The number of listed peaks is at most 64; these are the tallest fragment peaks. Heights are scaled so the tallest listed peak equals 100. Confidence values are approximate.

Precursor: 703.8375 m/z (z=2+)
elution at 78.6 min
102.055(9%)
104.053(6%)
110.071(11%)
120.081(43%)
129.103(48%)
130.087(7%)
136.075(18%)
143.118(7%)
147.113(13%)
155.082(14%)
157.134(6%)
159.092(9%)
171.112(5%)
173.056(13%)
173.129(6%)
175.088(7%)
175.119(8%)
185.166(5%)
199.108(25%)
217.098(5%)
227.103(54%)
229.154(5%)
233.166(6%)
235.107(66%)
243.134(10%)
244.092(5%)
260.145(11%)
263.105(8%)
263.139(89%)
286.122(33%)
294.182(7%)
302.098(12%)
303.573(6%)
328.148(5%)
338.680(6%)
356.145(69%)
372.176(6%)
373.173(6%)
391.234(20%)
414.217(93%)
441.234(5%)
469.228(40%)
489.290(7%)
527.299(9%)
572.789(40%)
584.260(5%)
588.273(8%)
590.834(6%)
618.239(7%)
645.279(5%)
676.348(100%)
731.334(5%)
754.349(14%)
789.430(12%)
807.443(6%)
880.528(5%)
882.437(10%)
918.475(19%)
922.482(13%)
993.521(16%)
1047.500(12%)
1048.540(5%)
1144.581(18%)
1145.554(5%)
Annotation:
263.139 → y2 +PF
391.234 → y3 +K
676.348 → y6 +PGM
338.680 → y6^2+
789.430 → y7 +L
918.475 → y8 +E
1047.500 → y9 +E
1144.581 → y10 +P
572.789 → y10^2+
263.105 → b2 +DF
618.239 → b5 +PEE
731.334 → b6 +L
235.107 → a2
286.122 → int. PGM
356.145 → int. PEE
372.176 → int. EEL
414.217 → int. PGMK
469.228 → int. PEEL
102.055 → immonium E
104.053 → immonium M
120.081 → immonium F
Rank 1: DFPEELPGMKPF (99%)
Elemental formula: C66H95N13O19S
Calculated monoisotopic mass: 1405.6588 Da
Precursor error: +1.2 ppm
Bond coverage: 7 of 11
Species: Bos taurus
Observed mass: 1405.660 Da
Peptide ends: one end was not made by the enzyme
Order taken from the database: D1-F2, P7-M9, P11-F12

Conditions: The sample originates from Bos taurus. Experimental condition: strain: German Holstein; material: kidney cortex and medulla; medium: total mixed ration, 15% crude protein. Cleaved with trypsin. Tandem mass spectra were obtained on Q Exactive HF.